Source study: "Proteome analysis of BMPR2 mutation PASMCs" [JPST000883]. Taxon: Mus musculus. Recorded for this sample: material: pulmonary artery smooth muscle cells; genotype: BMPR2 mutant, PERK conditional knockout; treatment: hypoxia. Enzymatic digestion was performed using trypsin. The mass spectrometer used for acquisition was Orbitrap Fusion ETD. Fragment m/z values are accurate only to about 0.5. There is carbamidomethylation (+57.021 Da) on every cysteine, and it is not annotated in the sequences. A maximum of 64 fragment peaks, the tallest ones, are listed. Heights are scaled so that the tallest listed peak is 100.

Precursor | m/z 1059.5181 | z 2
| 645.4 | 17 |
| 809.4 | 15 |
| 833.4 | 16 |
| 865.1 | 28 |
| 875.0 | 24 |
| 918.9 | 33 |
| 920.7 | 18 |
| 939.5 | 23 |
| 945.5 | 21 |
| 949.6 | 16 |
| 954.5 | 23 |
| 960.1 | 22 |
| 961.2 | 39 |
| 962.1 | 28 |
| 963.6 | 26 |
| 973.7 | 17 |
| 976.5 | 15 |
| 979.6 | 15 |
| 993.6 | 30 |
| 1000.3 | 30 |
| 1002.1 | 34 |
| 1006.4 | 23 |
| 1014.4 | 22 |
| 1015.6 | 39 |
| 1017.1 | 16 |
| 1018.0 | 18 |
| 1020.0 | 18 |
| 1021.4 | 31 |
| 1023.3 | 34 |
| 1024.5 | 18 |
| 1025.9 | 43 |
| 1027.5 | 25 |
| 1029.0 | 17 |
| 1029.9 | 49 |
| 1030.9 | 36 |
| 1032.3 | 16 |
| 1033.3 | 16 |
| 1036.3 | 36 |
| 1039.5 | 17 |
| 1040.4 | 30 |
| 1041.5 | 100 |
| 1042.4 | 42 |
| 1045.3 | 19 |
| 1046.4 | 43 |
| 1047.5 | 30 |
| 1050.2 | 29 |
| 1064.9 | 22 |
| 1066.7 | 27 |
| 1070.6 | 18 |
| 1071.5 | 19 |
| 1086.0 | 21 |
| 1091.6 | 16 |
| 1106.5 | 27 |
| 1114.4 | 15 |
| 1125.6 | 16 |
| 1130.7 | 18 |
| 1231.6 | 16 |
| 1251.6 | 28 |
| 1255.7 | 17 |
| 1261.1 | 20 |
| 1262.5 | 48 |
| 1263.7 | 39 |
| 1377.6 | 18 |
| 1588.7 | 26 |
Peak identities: {"y5": 645.4, "y14++": 875.0, "y16++": 960.1, "y9": 1125.6, "y10": 1262.5, "y11": 1377.6, "b14": 1588.7}
Best candidate: AQAVLEEDHYGMEDVKKR
Confidence: 0.90
Formula: C90H144N26O31S
Theoretical neutral mass: 2117.0212 Da
Precursor mass error: +0.2 ppm
Explained intensity: 10%
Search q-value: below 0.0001
Stretches of unproven order: A1-Q2, A3-V4, L5-E7, Y10-E13, V15-R18